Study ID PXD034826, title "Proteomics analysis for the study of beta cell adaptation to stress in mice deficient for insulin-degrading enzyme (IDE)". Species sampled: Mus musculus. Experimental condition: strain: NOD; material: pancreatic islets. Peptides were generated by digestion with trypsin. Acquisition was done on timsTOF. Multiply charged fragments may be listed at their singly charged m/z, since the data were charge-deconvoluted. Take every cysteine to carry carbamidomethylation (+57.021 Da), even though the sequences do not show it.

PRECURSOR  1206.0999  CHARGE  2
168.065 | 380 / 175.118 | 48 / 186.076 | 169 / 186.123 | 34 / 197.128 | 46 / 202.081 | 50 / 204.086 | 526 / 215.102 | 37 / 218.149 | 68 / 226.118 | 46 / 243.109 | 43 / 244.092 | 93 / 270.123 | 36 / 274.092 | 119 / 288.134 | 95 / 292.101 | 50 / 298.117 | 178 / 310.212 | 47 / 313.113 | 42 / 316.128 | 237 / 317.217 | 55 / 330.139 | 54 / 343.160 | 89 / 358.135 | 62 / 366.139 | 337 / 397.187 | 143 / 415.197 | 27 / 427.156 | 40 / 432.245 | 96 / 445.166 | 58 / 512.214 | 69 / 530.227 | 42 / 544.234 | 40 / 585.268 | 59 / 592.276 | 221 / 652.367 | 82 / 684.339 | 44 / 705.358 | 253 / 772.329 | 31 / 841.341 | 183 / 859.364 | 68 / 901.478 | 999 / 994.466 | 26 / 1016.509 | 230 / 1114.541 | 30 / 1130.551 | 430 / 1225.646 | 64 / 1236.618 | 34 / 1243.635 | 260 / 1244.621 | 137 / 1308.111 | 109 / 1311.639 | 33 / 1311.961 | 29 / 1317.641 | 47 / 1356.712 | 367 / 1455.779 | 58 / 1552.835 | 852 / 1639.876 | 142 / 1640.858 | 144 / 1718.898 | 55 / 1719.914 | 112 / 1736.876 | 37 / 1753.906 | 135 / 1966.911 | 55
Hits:
1) EWVDQNSPVLLNDPVLCDVAK [99%]
Mods: only the fixed ones
Error: +0.6 ppm
Intensity explained: 69%
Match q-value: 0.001
Annotation:
y8: 901.478
y14: 1552.835
y10: 1130.551
y12: 1356.712
y11: 1243.635
y6: 705.358
b2: 316.128
y9: 1016.509
y5: 592.276
b7-H2O: 841.341
b2-H2O: 298.117
b3-H2O: 397.187
y15: 1639.876
y16: 1753.906
y4: 432.245
a2: 288.134
internal DQ: 244.092
internal VDQ: 343.160
internal PVLLND: 652.367
b4-H2O: 512.214
y2: 218.149
b7: 859.364
internal DQN: 358.135
internal PVLCD: 585.268
y13: 1455.779
internal DQNS: 445.166
y3: 317.217
internal QNS: 330.139
internal NS: 202.081
internal PVL: 310.212
internal PV: 197.128
internal PVLCDV: 684.339
internal QN: 243.109
b4: 530.227
y16-NH3: 1736.876
internal VD: 215.102
b6: 772.329
b3: 415.197